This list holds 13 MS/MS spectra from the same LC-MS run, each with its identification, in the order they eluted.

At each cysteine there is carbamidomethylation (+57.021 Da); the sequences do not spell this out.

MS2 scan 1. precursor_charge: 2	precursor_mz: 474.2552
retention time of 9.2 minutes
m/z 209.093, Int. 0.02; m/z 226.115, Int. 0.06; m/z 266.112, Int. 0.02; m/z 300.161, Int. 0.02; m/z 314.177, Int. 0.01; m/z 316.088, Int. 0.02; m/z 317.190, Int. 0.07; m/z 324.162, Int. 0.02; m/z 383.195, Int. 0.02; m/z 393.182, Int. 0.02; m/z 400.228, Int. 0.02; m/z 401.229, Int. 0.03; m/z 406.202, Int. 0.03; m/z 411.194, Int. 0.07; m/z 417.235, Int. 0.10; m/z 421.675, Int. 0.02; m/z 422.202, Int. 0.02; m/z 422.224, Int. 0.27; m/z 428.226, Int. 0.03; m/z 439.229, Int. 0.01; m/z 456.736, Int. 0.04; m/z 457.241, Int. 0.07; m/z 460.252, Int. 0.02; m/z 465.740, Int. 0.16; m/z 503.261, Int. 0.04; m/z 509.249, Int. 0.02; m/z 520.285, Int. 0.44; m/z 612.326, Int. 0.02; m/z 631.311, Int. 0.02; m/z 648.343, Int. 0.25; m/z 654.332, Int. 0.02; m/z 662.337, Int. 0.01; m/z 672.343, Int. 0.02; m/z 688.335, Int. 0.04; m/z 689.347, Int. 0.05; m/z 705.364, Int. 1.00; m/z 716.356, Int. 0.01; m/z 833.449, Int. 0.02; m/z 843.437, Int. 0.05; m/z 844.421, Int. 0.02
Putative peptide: NKGQPFTR
Confidence: very strong, 99%
Calculated monoisotopic mass: 946.4985 Da; Mass error: -2.8 ppm; Explained intensity: 73%; Bonds covered: 5 of 7; Measured neutral mass: 946.496 Da; Order not shown by the fragments: P5-F6, T7-R8
Annotation:
y4: 520.29
y5: 648.34
y6: 705.36
y7: 833.45
y7(2+): 417.24
b3: 300.16
b4: 428.23
b6: 672.34
y3-17: 406.20
y4-17: 503.26
y5-17: 631.31
y6-17: 688.34
b2-17: 226.12
b4-17: 411.19
b6-18: 654.33
a4: 400.23
precursor-17(2+): 465.74

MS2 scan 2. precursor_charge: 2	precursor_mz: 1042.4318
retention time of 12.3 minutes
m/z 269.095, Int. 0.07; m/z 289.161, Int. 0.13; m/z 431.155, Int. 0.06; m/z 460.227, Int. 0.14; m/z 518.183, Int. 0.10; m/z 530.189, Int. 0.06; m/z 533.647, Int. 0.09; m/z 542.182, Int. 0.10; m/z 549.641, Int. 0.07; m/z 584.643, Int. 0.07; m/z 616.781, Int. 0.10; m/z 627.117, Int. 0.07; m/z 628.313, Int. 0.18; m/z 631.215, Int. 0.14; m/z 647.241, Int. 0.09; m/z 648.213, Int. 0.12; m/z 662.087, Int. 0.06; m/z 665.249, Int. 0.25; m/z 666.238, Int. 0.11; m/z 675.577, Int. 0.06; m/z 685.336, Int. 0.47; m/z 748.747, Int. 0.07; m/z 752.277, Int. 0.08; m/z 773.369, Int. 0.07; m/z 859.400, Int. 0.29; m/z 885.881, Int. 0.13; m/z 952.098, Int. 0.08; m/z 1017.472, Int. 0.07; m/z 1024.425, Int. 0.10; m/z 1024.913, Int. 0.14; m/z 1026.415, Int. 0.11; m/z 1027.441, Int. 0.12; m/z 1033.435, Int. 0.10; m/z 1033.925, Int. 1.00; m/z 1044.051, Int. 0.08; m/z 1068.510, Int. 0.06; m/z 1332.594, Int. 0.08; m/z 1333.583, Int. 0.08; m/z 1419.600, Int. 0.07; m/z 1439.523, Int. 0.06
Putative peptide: SNDNSFSGGSNGTSSGPAGNGGR
Confidence: strong, 90%
Calculated monoisotopic mass: 2082.8587 Da; Mass error: -4.6 ppm; Explained intensity: 60%; Bonds covered: 10 of 22; Measured neutral mass: 2082.849 Da; Order not shown by the fragments: S1-N4, G8-N11, G12-T13, P17-A18, G19-N20, G21-R23
Annotation:
y3: 289.16
y5: 460.23
y7: 628.31
y8: 685.34
y10: 859.40
y12: 1017.47
y16: 1332.59
y17: 1419.60
b4: 431.16
b5: 518.18
b6: 665.25
b7: 752.28
b6-18: 647.24
b16-17: 1439.52
precursor-18(2+): 1033.44
precursor-17(2+): 1033.93

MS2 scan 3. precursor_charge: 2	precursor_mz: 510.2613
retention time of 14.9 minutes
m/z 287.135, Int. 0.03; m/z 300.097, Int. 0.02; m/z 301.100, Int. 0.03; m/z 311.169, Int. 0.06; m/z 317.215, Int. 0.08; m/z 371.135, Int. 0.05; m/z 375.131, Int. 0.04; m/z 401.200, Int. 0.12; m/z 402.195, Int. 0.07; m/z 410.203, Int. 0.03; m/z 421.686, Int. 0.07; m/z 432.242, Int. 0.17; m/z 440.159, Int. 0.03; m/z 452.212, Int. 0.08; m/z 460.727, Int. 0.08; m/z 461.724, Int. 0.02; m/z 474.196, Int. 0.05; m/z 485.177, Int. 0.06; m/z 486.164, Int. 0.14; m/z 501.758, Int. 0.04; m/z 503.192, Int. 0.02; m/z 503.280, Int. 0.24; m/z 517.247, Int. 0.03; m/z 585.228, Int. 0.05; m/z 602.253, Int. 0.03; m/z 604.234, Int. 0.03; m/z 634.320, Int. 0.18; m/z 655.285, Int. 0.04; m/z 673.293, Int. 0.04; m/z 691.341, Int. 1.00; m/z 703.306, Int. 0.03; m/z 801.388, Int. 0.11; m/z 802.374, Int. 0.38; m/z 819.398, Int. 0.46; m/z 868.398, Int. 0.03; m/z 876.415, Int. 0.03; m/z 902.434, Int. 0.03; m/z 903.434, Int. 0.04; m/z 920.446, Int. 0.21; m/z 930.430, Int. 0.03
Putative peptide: VTQGMADVAK
Confidence: very strong, 99%
Calculated monoisotopic mass: 1018.5117 Da; Mass error: -3.6 ppm; Explained intensity: 79%; Bonds covered: 8 of 9; Measured neutral mass: 1018.508 Da; Order not shown by the fragments: A9-K10
Annotation:
y3: 317.22
y4: 432.24
y5: 503.28
y6: 634.32
y7: 691.34
y8: 819.40
y8(2+): 410.20
y9: 920.45
y9(2+): 460.73
b5: 517.25
b7: 703.31
b8: 802.37
y8-18: 801.39
y8-18(2+): 401.20
y9-18: 902.43
y9-17(2+): 452.21
b3-18: 311.17
int TQG: 287.14
int GMAD: 375.13

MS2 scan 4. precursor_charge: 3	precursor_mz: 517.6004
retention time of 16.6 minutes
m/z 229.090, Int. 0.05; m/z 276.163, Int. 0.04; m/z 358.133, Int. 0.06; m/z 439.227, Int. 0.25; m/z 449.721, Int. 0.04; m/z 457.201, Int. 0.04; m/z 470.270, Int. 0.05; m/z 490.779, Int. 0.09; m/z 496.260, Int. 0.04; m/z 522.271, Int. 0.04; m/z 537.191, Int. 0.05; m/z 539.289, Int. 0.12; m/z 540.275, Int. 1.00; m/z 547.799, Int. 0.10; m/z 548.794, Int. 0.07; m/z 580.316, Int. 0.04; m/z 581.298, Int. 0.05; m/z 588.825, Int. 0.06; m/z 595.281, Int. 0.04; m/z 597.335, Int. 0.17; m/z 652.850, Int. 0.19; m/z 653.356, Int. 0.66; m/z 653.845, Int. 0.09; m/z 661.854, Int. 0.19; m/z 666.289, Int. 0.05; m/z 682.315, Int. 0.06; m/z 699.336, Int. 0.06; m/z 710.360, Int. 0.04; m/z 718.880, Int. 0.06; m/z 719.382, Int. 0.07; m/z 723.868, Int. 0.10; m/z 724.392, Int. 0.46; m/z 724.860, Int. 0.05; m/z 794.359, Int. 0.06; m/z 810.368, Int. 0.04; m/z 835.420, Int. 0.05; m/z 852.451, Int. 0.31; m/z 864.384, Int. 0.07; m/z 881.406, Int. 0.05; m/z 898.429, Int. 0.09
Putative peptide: NNEVNKQALTYTR
Confidence: very strong, 99%
Calculated monoisotopic mass: 1549.7849 Da; Mass error: -3.5 ppm; Explained intensity: 86%; Bonds covered: 11 of 12; Measured neutral mass: 1549.779 Da; Order not shown by the fragments: T12-R13
Annotation:
y2: 276.16
y3: 439.23
y4: 540.28
y5: 653.36
y6: 724.39
y7: 852.45
y8(2+): 490.78
y9(2+): 547.80
y10(2+): 597.34
y11(2+): 661.85
y12(2+): 718.88
b2: 229.09
b3: 358.13
b4: 457.20
b6: 699.34
b8: 898.43
b8(2+): 449.72
y4-18: 522.27
y7-17: 835.42
y9-17(2+): 539.29
y10-17(2+): 588.83
y11-18(2+): 652.85
y12-17(2+): 710.36
b6-17: 682.32
b7-17: 810.37
b8-17: 881.41
int VNKQ: 470.27
y12(2+) isotope: 719.38

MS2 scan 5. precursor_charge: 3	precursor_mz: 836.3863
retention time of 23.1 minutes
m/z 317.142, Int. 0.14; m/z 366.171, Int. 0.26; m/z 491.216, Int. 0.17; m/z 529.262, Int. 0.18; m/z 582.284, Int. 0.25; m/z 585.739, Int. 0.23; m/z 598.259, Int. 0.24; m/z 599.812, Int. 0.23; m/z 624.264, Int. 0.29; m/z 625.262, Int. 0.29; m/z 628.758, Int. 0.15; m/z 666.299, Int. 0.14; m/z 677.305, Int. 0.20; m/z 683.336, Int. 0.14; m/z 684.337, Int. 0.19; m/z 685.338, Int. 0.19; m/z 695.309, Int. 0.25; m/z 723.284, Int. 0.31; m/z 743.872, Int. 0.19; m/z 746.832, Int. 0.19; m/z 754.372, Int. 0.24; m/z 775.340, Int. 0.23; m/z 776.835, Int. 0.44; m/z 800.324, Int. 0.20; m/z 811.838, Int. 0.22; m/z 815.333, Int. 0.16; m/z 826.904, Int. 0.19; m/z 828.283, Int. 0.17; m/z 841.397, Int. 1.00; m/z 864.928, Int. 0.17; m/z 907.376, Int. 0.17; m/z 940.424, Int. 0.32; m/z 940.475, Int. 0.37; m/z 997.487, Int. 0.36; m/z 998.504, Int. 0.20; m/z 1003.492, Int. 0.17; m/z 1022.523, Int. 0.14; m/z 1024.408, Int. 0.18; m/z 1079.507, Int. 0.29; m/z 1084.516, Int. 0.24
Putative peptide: GTSSSASGSGGAGGTTSISGVSATGYTGGK
Confidence: strong, 90%
Calculated monoisotopic mass: 2506.1419 Da; Mass error: -1.9 ppm; Explained intensity: 40%; Bonds covered: 11 of 29; Measured neutral mass: 2506.137 Da; Order not shown by the fragments: G1-A6, S7-G10, G11-A12, T15-I18, G25-K30
Annotation:
y6: 582.28
y7: 683.34
y8: 754.37
y9: 841.40
y10: 940.48
y11: 997.49
y12: 1084.52
y16(2+): 743.87
y20(2+): 864.93
b6: 491.22
b12: 907.38
y7-17: 666.30
y15-18(2+): 684.34
y26-17(2+): 1079.51

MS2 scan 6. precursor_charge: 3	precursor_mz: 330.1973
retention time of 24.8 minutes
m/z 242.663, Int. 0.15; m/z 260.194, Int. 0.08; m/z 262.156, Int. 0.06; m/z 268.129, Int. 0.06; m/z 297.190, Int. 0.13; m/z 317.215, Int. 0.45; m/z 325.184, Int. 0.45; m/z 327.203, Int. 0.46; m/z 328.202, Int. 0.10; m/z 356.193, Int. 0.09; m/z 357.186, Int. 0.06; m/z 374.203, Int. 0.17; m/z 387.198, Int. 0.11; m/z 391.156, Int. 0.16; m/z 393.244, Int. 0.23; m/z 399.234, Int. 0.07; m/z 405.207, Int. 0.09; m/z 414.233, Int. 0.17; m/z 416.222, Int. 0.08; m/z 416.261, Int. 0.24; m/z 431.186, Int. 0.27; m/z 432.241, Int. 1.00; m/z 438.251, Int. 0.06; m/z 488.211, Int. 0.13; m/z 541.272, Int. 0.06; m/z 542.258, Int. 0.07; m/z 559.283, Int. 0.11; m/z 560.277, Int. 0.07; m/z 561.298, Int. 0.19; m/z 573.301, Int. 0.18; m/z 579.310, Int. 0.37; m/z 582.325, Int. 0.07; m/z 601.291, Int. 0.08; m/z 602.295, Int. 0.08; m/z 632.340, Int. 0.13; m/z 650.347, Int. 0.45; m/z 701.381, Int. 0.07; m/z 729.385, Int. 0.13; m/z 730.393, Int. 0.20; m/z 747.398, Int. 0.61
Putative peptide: LKPAFDGLK
Confidence: very strong, 99%
Calculated monoisotopic mass: 987.5753 Da; Mass error: -5.3 ppm; Explained intensity: 63%; Bonds covered: 7 of 8; Measured neutral mass: 987.570 Da; Order not shown by the fragments: L8-K9
Annotation:
y2: 260.19
y3: 317.22
y4: 432.24
y5: 579.31
y6: 650.35
y7: 747.40
y7(2+): 374.20
y8(2+): 438.25
b7: 729.39
y4-18: 414.23
y5-18: 561.30
y6-18: 632.34
b4-17: 393.24
b7-18(2+): 356.19
int KPA: 297.19
int AFDG: 391.16
int PAFD: 431.19
int PAFDG: 488.21
int PAFDGL: 601.29

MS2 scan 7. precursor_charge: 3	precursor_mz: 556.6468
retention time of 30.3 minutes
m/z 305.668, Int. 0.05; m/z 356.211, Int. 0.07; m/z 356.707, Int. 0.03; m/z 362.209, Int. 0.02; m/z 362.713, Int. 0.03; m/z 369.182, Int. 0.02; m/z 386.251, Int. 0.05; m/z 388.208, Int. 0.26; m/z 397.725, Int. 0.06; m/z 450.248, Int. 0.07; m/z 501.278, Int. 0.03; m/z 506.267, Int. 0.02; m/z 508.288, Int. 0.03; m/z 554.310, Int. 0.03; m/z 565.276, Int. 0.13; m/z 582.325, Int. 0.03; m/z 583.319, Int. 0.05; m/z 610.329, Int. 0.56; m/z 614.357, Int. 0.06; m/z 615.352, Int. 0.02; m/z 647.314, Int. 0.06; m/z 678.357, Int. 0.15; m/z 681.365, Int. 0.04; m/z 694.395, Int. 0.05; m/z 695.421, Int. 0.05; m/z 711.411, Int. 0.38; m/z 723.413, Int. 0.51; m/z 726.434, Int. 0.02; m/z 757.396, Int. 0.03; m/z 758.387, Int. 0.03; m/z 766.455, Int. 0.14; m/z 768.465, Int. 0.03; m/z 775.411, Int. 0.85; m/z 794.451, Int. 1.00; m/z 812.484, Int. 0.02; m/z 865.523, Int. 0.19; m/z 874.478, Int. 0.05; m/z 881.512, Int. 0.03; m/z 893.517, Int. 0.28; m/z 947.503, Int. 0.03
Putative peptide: RPDAIGLAVPLDM[Oxidation]RK
Confidence: very strong, 99%
Calculated monoisotopic mass: 1666.9189 Da; Mass error: -0.2 ppm; Explained intensity: 91%; Bonds covered: 8 of 14; Measured neutral mass: 1666.919 Da; Order not shown by the fragments: R1-D3, A4-G6, M13-K15
Annotation:
y3: 450.25
y4: 565.28
y5: 678.36
y6: 775.41
y6(2+): 388.21
y7: 874.48
b3: 369.18
b6: 610.33
b6(2+): 305.67
b7: 723.41
b7(2+): 362.21
b8: 794.45
b8(2+): 397.73
b9: 893.52
y3-64: 386.25
y4-64: 501.28
y5-64: 614.36
y6-64: 711.41
y6-18: 757.40
y6-17: 758.39
y6-64(2+): 356.21
y8-64: 881.51
a7: 695.42
a8: 766.46
a9: 865.52

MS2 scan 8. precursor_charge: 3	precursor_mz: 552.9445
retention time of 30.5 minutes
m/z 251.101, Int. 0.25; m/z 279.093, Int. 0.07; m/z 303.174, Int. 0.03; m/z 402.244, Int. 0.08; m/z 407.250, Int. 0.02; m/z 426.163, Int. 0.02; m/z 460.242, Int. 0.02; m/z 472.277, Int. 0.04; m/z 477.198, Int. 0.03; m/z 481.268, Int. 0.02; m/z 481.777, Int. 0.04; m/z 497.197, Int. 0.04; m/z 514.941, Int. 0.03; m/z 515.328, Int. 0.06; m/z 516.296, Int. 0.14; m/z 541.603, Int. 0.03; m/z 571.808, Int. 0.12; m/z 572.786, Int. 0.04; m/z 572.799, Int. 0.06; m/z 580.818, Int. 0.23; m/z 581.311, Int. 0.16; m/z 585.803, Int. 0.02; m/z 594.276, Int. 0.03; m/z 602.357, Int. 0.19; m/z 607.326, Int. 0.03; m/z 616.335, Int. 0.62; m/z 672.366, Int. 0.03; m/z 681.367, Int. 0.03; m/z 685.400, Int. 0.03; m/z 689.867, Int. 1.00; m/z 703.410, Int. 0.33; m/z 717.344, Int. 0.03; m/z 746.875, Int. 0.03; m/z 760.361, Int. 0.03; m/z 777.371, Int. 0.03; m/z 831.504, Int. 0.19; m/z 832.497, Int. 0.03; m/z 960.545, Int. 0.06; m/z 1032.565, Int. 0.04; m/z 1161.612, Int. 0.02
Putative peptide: DYFAEAEKTSIVQR
Confidence: very strong, 99%
Calculated monoisotopic mass: 1655.8155 Da; Mass error: -2.3 ppm; Explained intensity: 82%; Bonds covered: 11 of 13; Measured neutral mass: 1655.812 Da; Order not shown by the fragments: D1-Y2, Q13-R14
Annotation:
y2: 303.17
y3: 402.24
y4: 515.33
y5: 602.36
y6: 703.41
y7: 831.50
y8: 960.55
y9(2+): 516.30
y10(2+): 580.82
y11(2+): 616.34
y12(2+): 689.87
b2: 279.09
b3: 426.16
b4: 497.20
y6-18: 685.40
y7-18(2+): 407.25
y10-18(2+): 571.81
y11-18(2+): 607.33
y12-17(2+): 681.37
a2: 251.10

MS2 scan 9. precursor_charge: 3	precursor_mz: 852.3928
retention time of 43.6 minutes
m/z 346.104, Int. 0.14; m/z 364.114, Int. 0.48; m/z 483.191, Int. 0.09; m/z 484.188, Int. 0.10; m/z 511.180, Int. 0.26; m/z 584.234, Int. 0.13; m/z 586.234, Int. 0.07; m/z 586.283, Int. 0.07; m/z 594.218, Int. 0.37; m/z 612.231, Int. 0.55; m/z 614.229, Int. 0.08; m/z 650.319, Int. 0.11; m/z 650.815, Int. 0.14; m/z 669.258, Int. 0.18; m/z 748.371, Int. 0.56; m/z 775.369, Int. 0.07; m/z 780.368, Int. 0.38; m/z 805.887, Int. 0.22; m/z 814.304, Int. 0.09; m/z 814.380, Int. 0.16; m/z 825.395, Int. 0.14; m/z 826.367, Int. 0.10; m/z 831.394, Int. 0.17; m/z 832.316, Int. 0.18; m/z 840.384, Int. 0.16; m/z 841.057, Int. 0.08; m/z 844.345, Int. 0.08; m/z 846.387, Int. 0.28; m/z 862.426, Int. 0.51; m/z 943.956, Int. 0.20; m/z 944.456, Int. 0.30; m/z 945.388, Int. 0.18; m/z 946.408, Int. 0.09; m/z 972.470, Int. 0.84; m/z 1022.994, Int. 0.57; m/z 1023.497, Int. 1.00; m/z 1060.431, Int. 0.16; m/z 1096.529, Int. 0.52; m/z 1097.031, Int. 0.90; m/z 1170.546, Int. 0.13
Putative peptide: DTM[Oxidation]FTGYLDPVQAKDYFAEAEK
Confidence: strong, 90%
Calculated monoisotopic mass: 2554.1574 Da; Mass error: -0.3 ppm; Explained intensity: 88%; Bonds covered: 10 of 21; Measured neutral mass: 2554.157 Da; Order not shown by the fragments: D1-T2, P10-V11, A13-K22
Annotation:
y10(2+): 586.28
y11(2+): 650.32
y13(2+): 748.37
y14(2+): 805.89
y15(2+): 862.43
y16(2+): 943.96
y17(2+): 972.47
y18(2+): 1022.99
y19(2+): 1096.53
y20(3+): 780.37
b3: 364.11
b4: 511.18
b5: 612.23
b6: 669.26
b7: 832.32
b8: 945.39
b9: 1060.43
y7-17: 840.38
b3-18: 346.10
b5-18: 594.22
b7-18: 814.30
a4: 483.19
a5: 584.23
precursor-18(3+): 846.39
y11(2+) isotope: 650.82
y16(2+) isotope: 944.46
y18(2+) isotope: 1023.50
y19(2+) isotope: 1097.03

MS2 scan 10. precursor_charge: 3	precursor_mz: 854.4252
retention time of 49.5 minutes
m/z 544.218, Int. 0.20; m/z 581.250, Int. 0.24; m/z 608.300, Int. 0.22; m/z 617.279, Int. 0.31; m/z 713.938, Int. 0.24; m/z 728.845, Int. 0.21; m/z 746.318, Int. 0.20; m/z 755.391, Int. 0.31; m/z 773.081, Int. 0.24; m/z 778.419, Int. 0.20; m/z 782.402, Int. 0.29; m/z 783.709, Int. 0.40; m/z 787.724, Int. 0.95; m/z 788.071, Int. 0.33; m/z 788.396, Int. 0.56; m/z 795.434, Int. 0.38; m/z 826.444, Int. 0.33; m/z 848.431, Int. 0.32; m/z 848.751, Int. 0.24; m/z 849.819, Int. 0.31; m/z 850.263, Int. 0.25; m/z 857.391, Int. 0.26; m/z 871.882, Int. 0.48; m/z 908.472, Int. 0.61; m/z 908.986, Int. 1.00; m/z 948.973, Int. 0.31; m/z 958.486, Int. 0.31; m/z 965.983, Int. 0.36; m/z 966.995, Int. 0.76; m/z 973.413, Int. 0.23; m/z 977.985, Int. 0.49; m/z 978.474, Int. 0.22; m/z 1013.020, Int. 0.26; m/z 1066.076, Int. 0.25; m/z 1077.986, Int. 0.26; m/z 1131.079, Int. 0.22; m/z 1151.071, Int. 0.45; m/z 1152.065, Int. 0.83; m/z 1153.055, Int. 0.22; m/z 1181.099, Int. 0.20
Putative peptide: AETESIDPEKLRDQLLDAFENK
Confidence: strong, 90%
Calculated monoisotopic mass: 2560.2657 Da; Mass error: -4.6 ppm; Explained intensity: 24%; Bonds covered: 8 of 21; Measured neutral mass: 2560.254 Da; Order not shown by the fragments: A1-E2, T3-E4, S5-I6, P8-E9, K10-D17, F19-E20, N21-K22
Annotation:
y5: 608.30
y13(2+): 795.43
y15(2+): 908.47
y16(2+): 965.98
y18(2+): 1066.08
y20(2+): 1181.10
b7: 746.32
b18(2+): 1013.02
b20(2+): 1151.07
precursor-18(3+): 848.43
precursor-17(3+): 848.75

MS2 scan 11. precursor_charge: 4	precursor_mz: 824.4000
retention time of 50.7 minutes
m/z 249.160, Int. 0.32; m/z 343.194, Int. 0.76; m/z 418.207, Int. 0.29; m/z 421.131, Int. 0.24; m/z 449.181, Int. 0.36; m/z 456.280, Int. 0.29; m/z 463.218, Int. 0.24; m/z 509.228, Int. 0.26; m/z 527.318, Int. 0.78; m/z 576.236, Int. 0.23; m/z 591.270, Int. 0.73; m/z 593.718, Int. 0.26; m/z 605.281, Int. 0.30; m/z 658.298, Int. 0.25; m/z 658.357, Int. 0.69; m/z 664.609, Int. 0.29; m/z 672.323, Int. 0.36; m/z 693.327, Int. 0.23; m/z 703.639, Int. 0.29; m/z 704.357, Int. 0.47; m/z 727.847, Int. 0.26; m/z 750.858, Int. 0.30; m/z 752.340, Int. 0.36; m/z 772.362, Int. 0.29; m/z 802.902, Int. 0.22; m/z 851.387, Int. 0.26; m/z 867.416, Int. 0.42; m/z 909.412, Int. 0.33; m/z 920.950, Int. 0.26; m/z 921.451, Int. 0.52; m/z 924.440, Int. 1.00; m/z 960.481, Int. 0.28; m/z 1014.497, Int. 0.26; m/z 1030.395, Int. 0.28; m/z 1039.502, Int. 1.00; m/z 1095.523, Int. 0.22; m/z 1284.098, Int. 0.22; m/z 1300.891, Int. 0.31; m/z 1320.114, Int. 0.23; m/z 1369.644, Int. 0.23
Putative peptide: VATAIAMAFDNAALHGTNAPSAFQGYLDQSNK
Confidence: strong, 90%
Calculated monoisotopic mass: 3293.5775 Da; Mass error: -2.0 ppm; Explained intensity: 51%; Bonds covered: 10 of 31; Measured neutral mass: 3293.571 Da; Order not shown by the fragments: V1-A4, A8-N11, A12-A19, P20-Q24, D28-K32
Annotation:
y5: 591.27
y6: 704.36
y7: 867.42
y8: 924.44
y13(2+): 727.85
y21(2+): 1095.52
b4: 343.19
b5: 456.28
b6: 527.32
b7: 658.36
b19(2+): 920.95
b20-18(2+): 960.48
b22-18(2+): 1039.50
b19(2+) isotope: 921.45

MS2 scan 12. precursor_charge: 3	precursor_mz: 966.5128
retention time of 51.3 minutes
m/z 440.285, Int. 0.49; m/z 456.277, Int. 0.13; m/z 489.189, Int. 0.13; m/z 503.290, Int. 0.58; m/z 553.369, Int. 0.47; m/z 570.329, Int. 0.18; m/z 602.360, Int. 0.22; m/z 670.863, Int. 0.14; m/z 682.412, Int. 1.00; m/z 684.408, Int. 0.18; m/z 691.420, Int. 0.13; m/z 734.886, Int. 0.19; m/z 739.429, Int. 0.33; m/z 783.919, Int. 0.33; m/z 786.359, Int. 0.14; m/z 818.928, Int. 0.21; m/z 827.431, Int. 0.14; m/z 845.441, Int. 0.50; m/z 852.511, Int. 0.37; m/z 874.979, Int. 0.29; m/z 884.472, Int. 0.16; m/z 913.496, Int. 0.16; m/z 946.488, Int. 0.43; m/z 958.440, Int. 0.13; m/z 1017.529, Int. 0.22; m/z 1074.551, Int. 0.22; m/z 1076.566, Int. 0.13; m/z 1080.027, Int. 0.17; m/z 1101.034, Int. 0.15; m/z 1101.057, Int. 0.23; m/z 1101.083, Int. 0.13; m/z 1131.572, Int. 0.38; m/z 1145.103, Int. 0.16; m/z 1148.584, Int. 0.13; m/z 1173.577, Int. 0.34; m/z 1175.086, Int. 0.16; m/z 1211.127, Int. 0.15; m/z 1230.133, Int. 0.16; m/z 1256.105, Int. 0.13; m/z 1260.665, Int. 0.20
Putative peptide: AALIALEGISANDVEVSLGGATNEVQTVR
Confidence: strong, 90%
Calculated monoisotopic mass: 2896.5142 Da; Mass error: +0.8 ppm; Explained intensity: 53%; Bonds covered: 12 of 28; Measured neutral mass: 2896.517 Da; Order not shown by the fragments: A1-A5, S10-L18, N23-E24, Q26-R29
Annotation:
y4: 503.29
y5: 602.36
y7: 845.44
y8: 946.49
y9: 1017.53
y10: 1074.55
y11: 1131.57
b5: 440.29
b6: 553.37
b7: 682.41
b8: 739.43
b9: 852.51
y7-18: 827.43

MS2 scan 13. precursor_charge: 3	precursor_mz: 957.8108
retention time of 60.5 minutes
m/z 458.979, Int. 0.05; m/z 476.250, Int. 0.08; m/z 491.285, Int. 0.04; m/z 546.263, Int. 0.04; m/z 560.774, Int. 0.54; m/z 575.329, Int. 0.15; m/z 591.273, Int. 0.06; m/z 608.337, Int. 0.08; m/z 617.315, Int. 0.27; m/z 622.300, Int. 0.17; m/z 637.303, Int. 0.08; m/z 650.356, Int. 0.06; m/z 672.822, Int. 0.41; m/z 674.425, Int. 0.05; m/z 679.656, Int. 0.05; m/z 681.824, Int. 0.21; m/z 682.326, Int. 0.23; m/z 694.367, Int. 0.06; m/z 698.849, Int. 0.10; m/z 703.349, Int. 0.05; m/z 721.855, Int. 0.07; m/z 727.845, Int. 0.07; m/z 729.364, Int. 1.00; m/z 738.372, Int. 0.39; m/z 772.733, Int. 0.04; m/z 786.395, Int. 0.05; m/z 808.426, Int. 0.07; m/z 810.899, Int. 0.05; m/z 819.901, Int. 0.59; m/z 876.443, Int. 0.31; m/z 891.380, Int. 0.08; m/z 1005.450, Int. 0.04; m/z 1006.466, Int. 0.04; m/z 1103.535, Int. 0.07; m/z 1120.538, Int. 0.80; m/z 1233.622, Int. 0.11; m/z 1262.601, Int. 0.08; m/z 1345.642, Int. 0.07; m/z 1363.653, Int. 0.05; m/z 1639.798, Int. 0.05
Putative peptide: AIYGADGNEIVSATLYLPDTTMTWLR
Confidence: strong, 90%
Calculated monoisotopic mass: 2870.4160 Da; Mass error: -1.9 ppm; Explained intensity: 34%; Bonds covered: 8 of 25; Measured neutral mass: 2870.411 Da; Order not shown by the fragments: A1-A5, G7-E9, I10-V11, S12-L15, P18-M22, T23-R26
Annotation:
y4: 575.33
y9: 1120.54
y9(2+): 560.77
y10: 1233.62
y10(2+): 617.32
y11(2+): 698.85
b5: 476.25
b6: 591.27
b9: 891.38
b11: 1103.54
y8-17: 1006.47
int TLYL: 491.29

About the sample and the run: Source species: Mycobacterium phage Bxb1. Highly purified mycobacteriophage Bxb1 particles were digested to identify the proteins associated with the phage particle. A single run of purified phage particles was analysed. Sample conditions: material: purified phage particles; extract: SDS lysate, S-trap tryptic digest. Digestion of the proteins employed trypsin. Acquired on timsTOF Pro 2.